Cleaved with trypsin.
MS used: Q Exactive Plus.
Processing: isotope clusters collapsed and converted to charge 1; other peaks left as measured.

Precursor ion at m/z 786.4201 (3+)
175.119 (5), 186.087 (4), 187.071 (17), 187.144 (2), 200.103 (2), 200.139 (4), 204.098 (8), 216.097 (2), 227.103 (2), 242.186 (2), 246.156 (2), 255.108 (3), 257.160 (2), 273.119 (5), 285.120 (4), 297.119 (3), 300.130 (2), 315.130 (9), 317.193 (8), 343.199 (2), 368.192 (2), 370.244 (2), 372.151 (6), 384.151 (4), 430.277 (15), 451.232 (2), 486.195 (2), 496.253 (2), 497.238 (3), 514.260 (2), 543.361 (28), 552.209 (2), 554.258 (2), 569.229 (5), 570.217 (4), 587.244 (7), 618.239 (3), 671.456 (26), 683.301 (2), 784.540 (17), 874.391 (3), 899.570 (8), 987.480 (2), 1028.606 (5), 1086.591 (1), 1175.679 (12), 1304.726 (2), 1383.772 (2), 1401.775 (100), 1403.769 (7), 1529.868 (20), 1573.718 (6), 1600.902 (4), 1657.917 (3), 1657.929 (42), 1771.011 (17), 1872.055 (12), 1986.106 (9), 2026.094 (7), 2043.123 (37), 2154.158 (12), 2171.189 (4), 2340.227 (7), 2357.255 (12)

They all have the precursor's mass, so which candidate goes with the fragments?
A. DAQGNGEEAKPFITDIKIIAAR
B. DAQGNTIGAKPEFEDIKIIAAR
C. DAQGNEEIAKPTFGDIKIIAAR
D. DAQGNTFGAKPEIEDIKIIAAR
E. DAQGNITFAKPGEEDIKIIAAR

The peptide is DAQGNTIGAKPEFEDIKIIAAR (B). The number of matched b and y ions is 17 for A, 26 for B, 17 for C, 20 for D and 19 for E.

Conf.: 99%
Fragment ions: y12 1401.775, y15 1657.929, y19 2043.123, y5 543.361, y6 671.456, y13 1529.868, y16 1771.011, y7 784.540, b2 187.071, y4 430.277, p 2357.255, y10 1175.679, y20-NH3 2154.158, y17 1872.055, y18 1986.106, b3 315.130, y8 899.570, y3 317.193, b6 587.244, y19-NH3 2026.094, b4 372.151, b15 1573.718, y1 175.119, y9 1028.606, b6-H2O 569.229, int GNT 273.119, y14 1600.902, int QG 186.087, b6-NH3 570.217, int AK 200.139, y20 2171.189, b3-H2O 297.119, int PEFED 618.239, int GNT-H2O 255.108, int AQ 200.103, int GAK 257.160, int IGAK 370.244, int NT 216.097, b7-NH3 683.301, int QGN 300.130, int PE 227.103, int TIGA 343.199, y2 246.156, int IK 242.186, b5 486.195, y11 1304.726, y12-H2O 1383.772